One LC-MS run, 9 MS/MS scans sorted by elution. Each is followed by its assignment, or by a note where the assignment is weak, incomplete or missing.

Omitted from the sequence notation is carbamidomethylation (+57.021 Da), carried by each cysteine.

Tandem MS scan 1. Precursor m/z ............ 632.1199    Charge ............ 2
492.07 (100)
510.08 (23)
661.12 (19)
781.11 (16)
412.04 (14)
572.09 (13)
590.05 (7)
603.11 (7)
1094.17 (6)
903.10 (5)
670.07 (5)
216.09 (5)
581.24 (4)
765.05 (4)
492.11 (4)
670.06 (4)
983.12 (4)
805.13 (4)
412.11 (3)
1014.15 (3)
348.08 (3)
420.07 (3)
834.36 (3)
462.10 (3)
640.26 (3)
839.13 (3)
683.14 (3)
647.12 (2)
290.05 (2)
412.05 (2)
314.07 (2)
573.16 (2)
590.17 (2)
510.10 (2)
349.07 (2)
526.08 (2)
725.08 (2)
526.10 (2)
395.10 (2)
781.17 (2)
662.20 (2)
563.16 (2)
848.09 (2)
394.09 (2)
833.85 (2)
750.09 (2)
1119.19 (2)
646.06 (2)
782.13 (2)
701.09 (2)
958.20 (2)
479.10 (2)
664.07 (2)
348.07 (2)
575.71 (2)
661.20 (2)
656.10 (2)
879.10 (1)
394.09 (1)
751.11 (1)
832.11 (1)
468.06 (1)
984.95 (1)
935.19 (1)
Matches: no peptide assigned

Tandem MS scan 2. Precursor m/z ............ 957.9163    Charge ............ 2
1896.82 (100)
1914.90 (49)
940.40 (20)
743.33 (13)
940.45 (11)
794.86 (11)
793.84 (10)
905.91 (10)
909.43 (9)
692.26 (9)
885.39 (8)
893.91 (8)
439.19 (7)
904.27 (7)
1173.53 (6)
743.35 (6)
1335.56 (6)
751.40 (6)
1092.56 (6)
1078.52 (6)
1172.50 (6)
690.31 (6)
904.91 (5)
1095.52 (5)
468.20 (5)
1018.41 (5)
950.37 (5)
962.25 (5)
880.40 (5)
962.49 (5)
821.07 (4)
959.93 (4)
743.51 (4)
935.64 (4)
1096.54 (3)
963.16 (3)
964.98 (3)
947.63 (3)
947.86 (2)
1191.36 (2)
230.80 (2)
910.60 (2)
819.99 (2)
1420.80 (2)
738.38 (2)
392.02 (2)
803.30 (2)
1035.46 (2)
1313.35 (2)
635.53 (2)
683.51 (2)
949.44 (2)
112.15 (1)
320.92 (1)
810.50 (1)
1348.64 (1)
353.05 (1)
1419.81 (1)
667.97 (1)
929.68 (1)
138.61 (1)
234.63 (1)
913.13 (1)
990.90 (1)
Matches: {"EAEHLYHTLESSY(+79.97)QK": 0.85}
Modifications: phosphorylation on Y13; Theoretical neutral mass: 1913.8197 Da; Species: Homo sapiens
Peak labels: 690.31 -> b12-H2O++, 692.26 -> y5, 743.33 -> b6, 803.30 -> y6-H2O, 880.40 -> b7, 1018.41 -> y8-NH3, 1035.46 -> y8, 1172.50 -> y9, 1335.56 -> y10

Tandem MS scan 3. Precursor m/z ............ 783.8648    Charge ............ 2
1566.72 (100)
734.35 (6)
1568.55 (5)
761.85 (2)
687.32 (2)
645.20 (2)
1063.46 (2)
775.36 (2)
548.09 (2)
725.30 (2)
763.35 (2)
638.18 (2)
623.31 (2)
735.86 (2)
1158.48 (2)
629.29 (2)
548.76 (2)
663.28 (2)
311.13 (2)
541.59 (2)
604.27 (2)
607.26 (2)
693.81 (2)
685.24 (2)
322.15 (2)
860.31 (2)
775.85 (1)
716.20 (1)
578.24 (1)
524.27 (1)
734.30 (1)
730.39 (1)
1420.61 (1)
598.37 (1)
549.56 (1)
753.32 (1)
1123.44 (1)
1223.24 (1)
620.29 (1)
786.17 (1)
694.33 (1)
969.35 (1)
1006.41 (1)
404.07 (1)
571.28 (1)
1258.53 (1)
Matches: {"RTQIVY(+79.97)SDDVYK": 0.85}
Modifications: phosphorylation on Y6; Theoretical neutral mass: 1565.7127 Da; Species: Homo sapiens
Peak labels: 524.27 -> y4, 598.37 -> b5, 629.29 -> b10++, 775.36 -> parent-NH3++, 969.35 -> y7, 1158.48 -> b9, 1420.61 -> b11, 1566.72 -> parent

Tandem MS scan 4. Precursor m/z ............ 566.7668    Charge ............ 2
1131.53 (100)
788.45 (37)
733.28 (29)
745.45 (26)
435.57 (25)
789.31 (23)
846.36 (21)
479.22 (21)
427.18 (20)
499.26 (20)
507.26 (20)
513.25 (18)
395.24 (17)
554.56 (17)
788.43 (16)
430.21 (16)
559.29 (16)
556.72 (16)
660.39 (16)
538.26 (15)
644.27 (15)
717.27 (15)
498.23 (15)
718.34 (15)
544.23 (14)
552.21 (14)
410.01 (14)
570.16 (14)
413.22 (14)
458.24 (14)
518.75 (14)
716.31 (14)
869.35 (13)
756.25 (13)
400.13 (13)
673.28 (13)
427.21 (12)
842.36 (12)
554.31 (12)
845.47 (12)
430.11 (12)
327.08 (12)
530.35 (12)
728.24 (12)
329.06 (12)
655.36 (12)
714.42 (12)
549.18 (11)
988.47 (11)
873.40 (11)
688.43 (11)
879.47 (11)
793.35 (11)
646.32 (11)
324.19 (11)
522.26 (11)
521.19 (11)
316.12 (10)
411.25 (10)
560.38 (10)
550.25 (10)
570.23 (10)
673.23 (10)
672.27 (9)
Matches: {"GSY(+79.97)GEVTLVK": 0.85}
Modifications: phosphorylation on Y3; Theoretical neutral mass: 1131.5213 Da; Species: Homo sapiens
Peak labels: 538.26 -> y9++, 673.23 -> b6, 688.43 -> y6, 745.45 -> y7, 756.25 -> b7-H2O, 869.35 -> b8-H2O, 988.47 -> y8

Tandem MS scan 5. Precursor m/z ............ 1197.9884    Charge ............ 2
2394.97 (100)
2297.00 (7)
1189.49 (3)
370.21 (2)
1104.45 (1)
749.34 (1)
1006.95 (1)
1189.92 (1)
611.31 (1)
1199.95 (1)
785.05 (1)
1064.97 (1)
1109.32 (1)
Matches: {"TPQASTYSY(+79.97)ETSDLCYTAEK": 0.25, "TPQASTYSYETS(+79.97)DLCYTAEK": 0.10, "TPQASTYS(+79.97)YETSDLCYTAEK": 0.05, "TPQASTYSYET(+79.97)SDLCYTAEK": 0.05}
Peak labels for the first candidate: 611.31 -> y5, 749.34 -> b7, 1189.49 -> parent-NH3++, 2394.97 -> parent

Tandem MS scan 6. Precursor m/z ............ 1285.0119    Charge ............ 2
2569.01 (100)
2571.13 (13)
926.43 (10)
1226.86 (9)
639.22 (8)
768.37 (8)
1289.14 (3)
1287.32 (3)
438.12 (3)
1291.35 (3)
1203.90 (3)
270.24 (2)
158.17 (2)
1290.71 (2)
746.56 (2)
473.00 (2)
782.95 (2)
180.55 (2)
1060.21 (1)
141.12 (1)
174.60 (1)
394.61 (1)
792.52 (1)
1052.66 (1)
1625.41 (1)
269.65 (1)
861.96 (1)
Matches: {"TATCHSSS(+79.97)S(+79.97)PPIDAASAEPYGFR": 0.10, "T(+79.97)ATCHSSSS(+79.97)PPIDAASAEPYGFR": 0.10, "TATCHS(+79.97)SSS(+79.97)PPIDAASAEPYGFR": 0.05, "TATCHSS(+79.97)SS(+79.97)PPIDAASAEPYGFR": 0.05}
Peak labels for the first candidate: 768.37 -> y6, 926.43 -> y8, 2569.01 -> parent

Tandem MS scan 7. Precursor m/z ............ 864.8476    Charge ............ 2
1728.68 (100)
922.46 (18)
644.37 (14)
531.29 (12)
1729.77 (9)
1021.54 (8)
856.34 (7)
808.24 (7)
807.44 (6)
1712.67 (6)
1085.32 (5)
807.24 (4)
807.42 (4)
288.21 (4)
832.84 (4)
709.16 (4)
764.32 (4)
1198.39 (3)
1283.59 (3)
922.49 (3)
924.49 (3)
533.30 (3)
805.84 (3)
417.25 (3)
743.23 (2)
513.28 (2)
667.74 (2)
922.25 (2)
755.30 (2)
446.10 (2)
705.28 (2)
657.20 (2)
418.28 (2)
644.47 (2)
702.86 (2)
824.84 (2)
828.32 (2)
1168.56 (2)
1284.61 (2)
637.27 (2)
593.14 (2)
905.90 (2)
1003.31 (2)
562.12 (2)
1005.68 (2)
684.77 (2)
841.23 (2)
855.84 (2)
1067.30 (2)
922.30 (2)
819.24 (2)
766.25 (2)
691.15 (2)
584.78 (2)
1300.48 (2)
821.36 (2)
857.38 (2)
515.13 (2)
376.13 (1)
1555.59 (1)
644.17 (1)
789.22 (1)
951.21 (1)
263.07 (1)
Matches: {"SDY(+79.97)DM(+15.99)VDYLNELR": 0.98}
Modifications: phosphorylation on Y3 and oxidation on M5; Theoretical neutral mass: 1727.6750 Da; Species: Homo sapiens
Peak labels: 288.21 -> y2, 417.25 -> y3, 446.10 -> b3, 513.28 -> y4-H2O, 531.29 -> y4, 584.78 -> y9++, 644.37 -> y5, 743.23 -> b6-CH4SO, 755.30 -> y11-NH3++, 789.22 -> b6-H2O, 807.24 -> b6, 807.44 -> y6, 832.84 -> parent-CH4SO++, 855.84 -> parent-H2O++, 856.34 -> parent-NH3++, 922.25 -> b7, 922.46 -> y7, 1021.54 -> y8, 1067.30 -> b8-H2O, 1085.32 -> b8, 1168.56 -> y9, 1198.39 -> b9, 1283.59 -> y10, 1728.68 -> parent

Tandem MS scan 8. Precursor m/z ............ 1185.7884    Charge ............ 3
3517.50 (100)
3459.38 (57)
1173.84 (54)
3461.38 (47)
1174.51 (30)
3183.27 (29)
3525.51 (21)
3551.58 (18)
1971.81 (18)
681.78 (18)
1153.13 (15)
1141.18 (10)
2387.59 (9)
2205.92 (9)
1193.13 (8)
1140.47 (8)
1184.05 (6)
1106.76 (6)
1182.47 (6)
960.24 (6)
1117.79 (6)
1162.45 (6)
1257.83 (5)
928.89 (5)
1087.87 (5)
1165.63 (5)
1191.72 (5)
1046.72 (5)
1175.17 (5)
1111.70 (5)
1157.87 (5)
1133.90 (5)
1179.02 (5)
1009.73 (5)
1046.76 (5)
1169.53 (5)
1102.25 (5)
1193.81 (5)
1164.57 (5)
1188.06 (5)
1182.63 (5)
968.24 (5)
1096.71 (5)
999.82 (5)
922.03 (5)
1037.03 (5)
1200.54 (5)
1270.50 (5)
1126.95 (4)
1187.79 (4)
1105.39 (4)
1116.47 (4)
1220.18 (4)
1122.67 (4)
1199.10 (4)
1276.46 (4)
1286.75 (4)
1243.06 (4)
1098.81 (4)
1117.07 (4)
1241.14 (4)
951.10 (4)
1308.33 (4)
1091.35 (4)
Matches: {"(+42.01)-SY(+79.97)PADDYESEAAYDPYAYPSDYDMHTGDPK": 0.20, "(+42.01)-SYPADDY(+79.97)ESEAAYDPYAYPSDYDMHTGDPK": 0.20, "(+42.01)-S(+79.97)YPADDYESEAAYDPYAYPSDYDMHTGDPK": 0.10, "(+42.01)-SYPADDYES(+79.97)EAAYDPYAYPSDYDMHTGDPK": 0.05}
Peak labels for the first candidate: 681.78 -> y12++, 928.89 -> y16++, 1153.13 -> parent-H3PO4+++, 1971.81 -> y17, 2205.92 -> y19, 3183.27 -> y28

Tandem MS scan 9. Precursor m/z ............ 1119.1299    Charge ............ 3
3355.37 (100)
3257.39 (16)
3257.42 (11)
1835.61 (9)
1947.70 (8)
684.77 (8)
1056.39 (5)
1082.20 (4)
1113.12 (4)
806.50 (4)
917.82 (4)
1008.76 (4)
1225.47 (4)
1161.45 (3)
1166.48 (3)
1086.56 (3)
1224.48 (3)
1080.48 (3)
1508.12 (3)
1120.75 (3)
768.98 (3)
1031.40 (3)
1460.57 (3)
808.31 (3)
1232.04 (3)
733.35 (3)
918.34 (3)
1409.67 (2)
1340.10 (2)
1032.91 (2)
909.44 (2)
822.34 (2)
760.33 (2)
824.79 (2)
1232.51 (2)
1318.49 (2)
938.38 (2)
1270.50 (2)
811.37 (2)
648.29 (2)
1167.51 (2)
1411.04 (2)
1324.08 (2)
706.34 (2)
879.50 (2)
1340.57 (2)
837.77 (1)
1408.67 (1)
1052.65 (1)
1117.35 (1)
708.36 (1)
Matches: {"DIDHETVVEEQIIGENSPPDY(+79.97)SEY(+79.97)MTGK": 0.25, "DIDHETVVEEQIIGENS(+79.97)PPDYSEY(+79.97)MTGK": 0.25, "DIDHETVVEEQIIGENS(+79.97)PPDYSEYMT(+79.97)GK": 0.15, "DIDHETVVEEQIIGENS(+79.97)PPDYS(+79.97)EYMTGK": 0.10}
Peak labels for the first candidate: 648.29 -> b11++, 808.31 -> y6, 824.79 -> y13++, 909.44 -> b8, 917.82 -> y15++, 1113.12 -> parent-H2O+++, 1167.51 -> b10, 1408.67 -> b12, 1460.57 -> b24++, 1947.70 -> y16, 3355.37 -> parent

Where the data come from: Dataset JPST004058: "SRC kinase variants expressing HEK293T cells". The sample is from Homo sapiens. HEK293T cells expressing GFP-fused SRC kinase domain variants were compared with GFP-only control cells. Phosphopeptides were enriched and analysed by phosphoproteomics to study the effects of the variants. Proteins were digested with trypsin.